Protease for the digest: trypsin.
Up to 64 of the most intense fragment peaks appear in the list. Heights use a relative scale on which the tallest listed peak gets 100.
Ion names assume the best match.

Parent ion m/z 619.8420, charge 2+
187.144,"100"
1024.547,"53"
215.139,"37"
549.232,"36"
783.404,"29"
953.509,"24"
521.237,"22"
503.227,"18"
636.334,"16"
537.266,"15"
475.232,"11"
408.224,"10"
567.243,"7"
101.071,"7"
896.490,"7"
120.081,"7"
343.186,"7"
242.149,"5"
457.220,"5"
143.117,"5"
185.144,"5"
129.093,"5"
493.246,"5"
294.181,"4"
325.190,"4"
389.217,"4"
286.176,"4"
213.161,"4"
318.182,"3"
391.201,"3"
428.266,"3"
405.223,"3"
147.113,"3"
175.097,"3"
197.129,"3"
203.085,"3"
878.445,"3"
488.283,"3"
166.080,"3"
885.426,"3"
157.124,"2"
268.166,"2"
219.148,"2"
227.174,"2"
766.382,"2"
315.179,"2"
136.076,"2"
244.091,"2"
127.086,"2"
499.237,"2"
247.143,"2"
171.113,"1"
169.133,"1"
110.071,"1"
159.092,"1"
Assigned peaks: 147.11 (y1) | 294.18 (y2) | 408.22 (y3) | 537.27 (y4) | 636.33 (y5) | 783.40 (y6) | 896.49 (y7) | 953.51 (y8) | 1024.55 (y9) | 215.14 (b2) | 286.18 (b3) | 391.20 (y3-NH3) | 766.38 (y6-NH3) | 197.13 (b2-H2O) | 268.17 (b3-H2O) | 325.19 (b4-H2O) | 187.14 (a2) | 143.12 (internal GL-CO) | 171.11 (internal GL) | 219.15 (internal FV-CO) | 242.15 (internal LAG) | 244.09 (internal EN) | 247.14 (internal FV) | 318.18 (internal GLF) | 389.22 (internal AGLF) | 120.08 (Imm-F)
Assignment: TLAGLFVENFK [99%]
Chemical formula: C59H91N13O16
Monoisotopic mass: 1237.6707 Da
Bond coverage: 9 of 10
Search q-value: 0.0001
Residues the ladder does not order: T1-L2